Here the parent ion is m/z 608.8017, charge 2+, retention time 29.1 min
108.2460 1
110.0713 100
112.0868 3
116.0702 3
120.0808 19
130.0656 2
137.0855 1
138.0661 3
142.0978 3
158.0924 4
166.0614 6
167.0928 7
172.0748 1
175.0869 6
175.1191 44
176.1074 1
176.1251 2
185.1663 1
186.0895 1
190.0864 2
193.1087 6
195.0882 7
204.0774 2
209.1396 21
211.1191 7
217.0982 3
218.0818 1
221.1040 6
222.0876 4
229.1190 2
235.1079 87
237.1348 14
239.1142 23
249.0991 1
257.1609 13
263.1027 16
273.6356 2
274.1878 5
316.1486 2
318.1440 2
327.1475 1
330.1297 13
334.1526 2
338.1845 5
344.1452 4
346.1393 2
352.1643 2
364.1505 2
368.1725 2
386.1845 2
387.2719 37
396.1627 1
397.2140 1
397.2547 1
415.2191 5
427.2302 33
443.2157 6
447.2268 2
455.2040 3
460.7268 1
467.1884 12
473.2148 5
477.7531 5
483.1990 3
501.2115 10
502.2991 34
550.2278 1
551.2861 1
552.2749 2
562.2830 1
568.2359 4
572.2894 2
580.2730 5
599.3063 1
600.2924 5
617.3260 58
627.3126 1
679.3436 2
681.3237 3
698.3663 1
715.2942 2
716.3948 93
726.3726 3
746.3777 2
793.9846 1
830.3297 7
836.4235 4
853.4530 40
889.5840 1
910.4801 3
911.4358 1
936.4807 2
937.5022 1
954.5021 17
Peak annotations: y1 +R at 175.1191; y2 +V at 274.1878; y3 +I at 387.2719; y4 +D at 502.2991; y5 +D at 617.3260; y6 +V at 716.3948; y7 +H at 853.4530; y7++ at 427.2302; y8 +T at 954.5021; y8++ at 477.7531; y9++ +F at 551.2861; b2 +DF at 263.1027; b3 +T at 364.1505; b4 +H at 501.2115; b7 +VDD at 830.3297; y1-NH3 at 158.0924; y2-NH3 at 257.1609; y7-NH3 at 836.4235; b3-H2O at 346.1393; b4-H2O at 483.1990; a2 at 235.1079; a4 at 473.2148; parent-NH3++ at 600.2924; int(HV-CO) at 209.1396; int(TH-CO) at 211.1191; int(TH-H2O) at 221.1040; int(DI) at 229.1190; int(HV) at 237.1348; int(TH) at 239.1142; int(VDD) at 330.1297; int(THV) at 338.1845; int(DDI) at 344.1452; int(HVD) at 352.1643; int(FTH-H2O) at 368.1725; int(FTH) at 386.1845; int(VDDI) at 443.2157; int(HVDD) at 467.1884; immonium H at 110.0713; immonium R-NH3 at 112.0868; immonium F at 120.0808
Proposed peptides:
  DFTHVDDIVR, 0.99
Chemical formula: C53H81N15O18
Matched intensity: 85%
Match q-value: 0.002
Neutral mass: 1215.589 Da
Order not fixed by the main ion series: none

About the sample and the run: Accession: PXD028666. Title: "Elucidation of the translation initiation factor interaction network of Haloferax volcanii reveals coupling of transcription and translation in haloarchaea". This one is from Haloferax volcanii. Nickel-chelating Sepharose affinity eluates dialyzed, trypsin digested, C18 desalted; nanoLC on 50 cm C18 column, Orbitrap Velos Pro, data-dependent CID or HCD MS/MS; Proteome Discoverer SEQUEST search. Sample conditions: material: cytoplasmic extract, nickel affinity eluate; extract: His6-tag co-affinity isolation, tryptic digest. Cleaved with trypsin. Fragmentation by HCD; spectra measured on LTQ Orbitrap Velos.